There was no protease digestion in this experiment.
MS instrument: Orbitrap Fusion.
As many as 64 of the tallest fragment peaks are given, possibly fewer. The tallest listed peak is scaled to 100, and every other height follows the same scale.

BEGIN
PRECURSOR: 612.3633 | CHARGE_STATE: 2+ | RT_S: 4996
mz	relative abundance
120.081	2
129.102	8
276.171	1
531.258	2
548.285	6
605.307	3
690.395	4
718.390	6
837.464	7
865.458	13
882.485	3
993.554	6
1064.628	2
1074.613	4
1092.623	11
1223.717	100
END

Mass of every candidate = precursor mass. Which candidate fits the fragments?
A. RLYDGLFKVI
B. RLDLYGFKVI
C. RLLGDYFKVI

Option A. Ion types: b and y; matched: 6 for A, 4 for B and 4 for C.

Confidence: near certain, 99%
Labelled peaks:
| m/z | ion |
|---|---|
| 548.29 | b4 |
| 605.31 | b5 +G |
| 718.39 | b6 +L |
| 865.46 | b7 +F |
| 993.55 | b8 +K |
| 1092.62 | b9 +V |
| 531.26 | b4-NH3 |
| 1074.61 | b9-H2O |
| 690.40 | a6 |
| 837.46 | a7 |
| 1064.63 | a9 |
| 1223.72 | p |
| 120.08 | imm. F |